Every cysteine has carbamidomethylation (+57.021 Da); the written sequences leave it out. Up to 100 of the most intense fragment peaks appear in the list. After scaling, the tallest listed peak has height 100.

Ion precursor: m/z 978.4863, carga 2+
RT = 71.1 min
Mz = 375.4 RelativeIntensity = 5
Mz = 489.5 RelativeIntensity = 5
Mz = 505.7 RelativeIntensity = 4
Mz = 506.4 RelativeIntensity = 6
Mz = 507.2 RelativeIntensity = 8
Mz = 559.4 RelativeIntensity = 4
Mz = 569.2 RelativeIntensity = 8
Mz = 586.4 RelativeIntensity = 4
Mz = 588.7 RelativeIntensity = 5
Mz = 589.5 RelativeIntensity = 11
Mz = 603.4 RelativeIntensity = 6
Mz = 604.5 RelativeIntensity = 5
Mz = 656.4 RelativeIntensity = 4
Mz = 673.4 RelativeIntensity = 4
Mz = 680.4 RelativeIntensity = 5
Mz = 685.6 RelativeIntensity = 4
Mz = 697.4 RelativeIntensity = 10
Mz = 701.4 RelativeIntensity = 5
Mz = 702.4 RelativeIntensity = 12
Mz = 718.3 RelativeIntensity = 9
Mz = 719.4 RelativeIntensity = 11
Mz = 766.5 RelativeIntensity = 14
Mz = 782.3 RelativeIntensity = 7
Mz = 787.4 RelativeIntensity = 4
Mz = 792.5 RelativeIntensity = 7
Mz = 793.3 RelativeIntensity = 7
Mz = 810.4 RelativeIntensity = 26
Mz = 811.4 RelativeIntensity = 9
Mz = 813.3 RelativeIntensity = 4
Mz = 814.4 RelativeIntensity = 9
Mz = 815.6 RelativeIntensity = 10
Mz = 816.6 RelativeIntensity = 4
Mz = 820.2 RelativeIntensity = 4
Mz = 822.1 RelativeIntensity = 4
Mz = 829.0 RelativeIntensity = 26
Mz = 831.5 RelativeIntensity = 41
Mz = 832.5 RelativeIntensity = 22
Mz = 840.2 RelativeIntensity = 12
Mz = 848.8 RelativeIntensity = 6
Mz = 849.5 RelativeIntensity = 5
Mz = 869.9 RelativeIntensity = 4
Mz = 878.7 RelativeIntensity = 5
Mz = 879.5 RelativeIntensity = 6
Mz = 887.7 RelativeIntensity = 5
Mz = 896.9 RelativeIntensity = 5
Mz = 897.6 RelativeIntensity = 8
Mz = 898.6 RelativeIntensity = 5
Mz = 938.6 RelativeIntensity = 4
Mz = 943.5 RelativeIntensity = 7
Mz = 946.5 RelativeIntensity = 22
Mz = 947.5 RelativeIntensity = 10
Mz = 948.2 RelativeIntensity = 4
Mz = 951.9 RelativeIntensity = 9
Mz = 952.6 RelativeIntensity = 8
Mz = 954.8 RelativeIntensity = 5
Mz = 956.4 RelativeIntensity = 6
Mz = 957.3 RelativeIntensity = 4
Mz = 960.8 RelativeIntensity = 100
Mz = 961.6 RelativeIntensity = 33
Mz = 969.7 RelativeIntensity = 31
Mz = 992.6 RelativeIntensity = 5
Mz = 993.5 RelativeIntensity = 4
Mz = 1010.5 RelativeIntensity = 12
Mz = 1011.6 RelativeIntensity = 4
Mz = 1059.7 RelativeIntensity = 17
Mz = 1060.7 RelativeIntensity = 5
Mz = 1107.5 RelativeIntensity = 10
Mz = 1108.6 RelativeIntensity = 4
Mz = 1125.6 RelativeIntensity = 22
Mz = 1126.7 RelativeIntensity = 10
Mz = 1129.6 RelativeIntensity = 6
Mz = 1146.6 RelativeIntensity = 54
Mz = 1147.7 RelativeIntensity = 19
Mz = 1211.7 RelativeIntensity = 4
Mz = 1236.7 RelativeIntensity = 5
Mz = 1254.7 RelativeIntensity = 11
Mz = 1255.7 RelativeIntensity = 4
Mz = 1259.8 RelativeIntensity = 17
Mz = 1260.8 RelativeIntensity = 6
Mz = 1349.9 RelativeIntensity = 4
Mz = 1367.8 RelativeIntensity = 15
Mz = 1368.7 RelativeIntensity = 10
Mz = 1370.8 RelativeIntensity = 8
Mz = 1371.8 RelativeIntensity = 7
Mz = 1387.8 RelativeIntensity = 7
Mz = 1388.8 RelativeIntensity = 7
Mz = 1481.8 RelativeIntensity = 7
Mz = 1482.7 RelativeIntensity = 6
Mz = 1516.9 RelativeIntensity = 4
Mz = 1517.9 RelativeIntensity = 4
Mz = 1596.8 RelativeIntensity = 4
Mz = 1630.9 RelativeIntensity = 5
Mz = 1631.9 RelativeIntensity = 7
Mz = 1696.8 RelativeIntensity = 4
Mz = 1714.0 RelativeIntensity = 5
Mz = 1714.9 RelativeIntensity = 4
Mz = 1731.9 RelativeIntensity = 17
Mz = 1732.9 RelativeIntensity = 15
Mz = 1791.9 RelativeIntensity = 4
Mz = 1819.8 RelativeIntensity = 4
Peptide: HSTNEQLSLDEINNTIK (confidence 99%)
Share of listed intensity explained: 59% | Backbone bonds with an ion: 13 of 16 | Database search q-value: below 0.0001 | Protein match: Divalent metal cation transporter MntH (mntH, A6QFW1) | Position in protein: 6-22 | Neutral mass: 1954.958 Da
Explained peaks: b5 at 569.2; y5 at 589.5; b6-NH3 at 680.4; b6 at 697.4; y6 at 702.4; a7 at 782.3; b7-H2O at 792.5; b7-NH3 at 793.3; b7 at 810.4; b7 iso1 at 811.4; y7-NH3 at 814.4; y7 at 831.5; y7 iso1 at 832.5; b8-H2O at 879.5; b8 at 897.6; b8 iso1 at 898.6; y8 at 946.5; y8 iso1 at 947.5; prec-H2O^2 at 969.7; b9-H2O at 992.6; b9 at 1010.5; b9 iso1 at 1011.6; y9 at 1059.7; y9 iso1 at 1060.7; b10-H2O at 1107.5; b10 at 1125.6; b10 iso1 at 1126.7; y10-NH3 at 1129.6; y10 at 1146.6; y10 iso1 at 1147.7; b11-H2O at 1236.7; b11 at 1254.7; b11 iso1 at 1255.7; y11 at 1259.8; y11 iso1 at 1260.8; b12 at 1367.8; b12 iso1 at 1368.7; y12-NH3 at 1370.8; y12-NH3 iso1 at 1371.8; y12 at 1387.8; y12 iso1 at 1388.8; b13 at 1481.8; b13 iso1 at 1482.7; y13 at 1516.9; y13 iso1 at 1517.9; y14 at 1630.9; b15 at 1696.8; y15-H2O at 1714.0; y15 at 1731.9; y15 iso1 at 1732.9; b16-H2O at 1791.9

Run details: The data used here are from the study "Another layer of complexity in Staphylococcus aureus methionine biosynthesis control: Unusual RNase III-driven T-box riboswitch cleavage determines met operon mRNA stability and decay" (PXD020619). The material is from Staphylococcus aureus subsp. aureus str. Newman. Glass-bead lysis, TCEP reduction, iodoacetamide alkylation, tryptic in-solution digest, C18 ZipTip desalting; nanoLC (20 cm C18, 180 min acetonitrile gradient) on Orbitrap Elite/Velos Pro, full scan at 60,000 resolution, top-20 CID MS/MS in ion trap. Proteolysis: trypsin. These are CID spectra. Fragments were measured at unit resolution, so match them within 0.5 m/z.